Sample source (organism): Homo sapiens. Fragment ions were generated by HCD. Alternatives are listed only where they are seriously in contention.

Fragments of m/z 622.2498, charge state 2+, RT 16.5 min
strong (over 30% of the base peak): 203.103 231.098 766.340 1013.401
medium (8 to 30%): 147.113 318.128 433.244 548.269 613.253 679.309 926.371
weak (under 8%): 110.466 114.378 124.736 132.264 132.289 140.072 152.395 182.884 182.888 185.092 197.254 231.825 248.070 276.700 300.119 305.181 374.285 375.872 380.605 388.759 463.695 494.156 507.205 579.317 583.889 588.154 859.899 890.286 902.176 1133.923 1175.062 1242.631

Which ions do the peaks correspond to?
- y1, 147.11
- y3, 305.18
- y4, 433.24
- y5, 548.27
- y6, 679.31
- y7, 766.34
- y8, 926.37
- y8(2+), 463.70
- y9, 1013.40
- y9(2+), 507.21
- b2, 231.10
- b3, 318.13
- b3-18, 300.12
- a2, 203.10
- SC(cam) internal, 248.07

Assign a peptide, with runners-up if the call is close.
TESC(cam)SMDQSAK
Confidence in the match: confident, 99%

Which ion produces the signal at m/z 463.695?
m/z 463.695, ion y8(2+), the last 8 residues (CSMDQSAK), charge 2+.

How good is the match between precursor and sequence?
Taking 622.2501 as the calculated m/z, the error equals -0.5 ppm.